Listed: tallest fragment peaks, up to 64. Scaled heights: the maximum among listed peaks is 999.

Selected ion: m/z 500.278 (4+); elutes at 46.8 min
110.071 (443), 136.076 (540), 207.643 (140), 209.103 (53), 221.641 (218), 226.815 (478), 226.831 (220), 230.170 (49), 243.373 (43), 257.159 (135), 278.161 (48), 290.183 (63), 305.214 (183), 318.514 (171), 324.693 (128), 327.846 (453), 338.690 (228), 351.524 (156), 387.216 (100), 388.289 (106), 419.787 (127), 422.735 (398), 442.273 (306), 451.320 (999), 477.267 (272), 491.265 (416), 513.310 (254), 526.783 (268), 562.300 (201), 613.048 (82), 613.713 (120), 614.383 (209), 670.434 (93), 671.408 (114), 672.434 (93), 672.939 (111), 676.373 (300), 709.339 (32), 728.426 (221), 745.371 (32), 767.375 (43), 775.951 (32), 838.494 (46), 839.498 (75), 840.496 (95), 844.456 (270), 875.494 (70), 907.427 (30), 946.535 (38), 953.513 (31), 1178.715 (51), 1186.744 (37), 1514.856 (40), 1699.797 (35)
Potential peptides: {"[TMTpro]-HAYPAHAAFGGYK[TMTpro]": 0.99}
Modified residues: a TMTpro tag on the N-terminus and a TMTpro tag on K13
Chemical formula: C82[13C]14H138N20[15N]4O22
Intensity explained: 69%
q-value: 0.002
Assignments: 451.320 is y1 | 136.076 is imm Y | 327.846 is b6(3+) | 110.071 is imm H | 491.265 is b6(2+) | 422.735 is b5(2+) | 442.273 is b1 | 676.373 is b3 | 844.456 is b5 | 526.783 is b7(2+) | 513.310 is b2 | 338.690 is b3(2+) | 728.426 is y4 | 221.641 is b1(2+) | 614.383 is y2 | 562.300 is b8(2+) | 305.214 is tag ion | 351.524 is b7(3+) | 257.159 is b2(2+) | 671.408 is y3 | 387.216 is b4(2+) | 875.494 is y5 | 209.103 is int(AH) | 946.535 is y6

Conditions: The protein sample was treated with trypsin for digestion. Spectra were acquired on Orbitrap Fusion Lumos.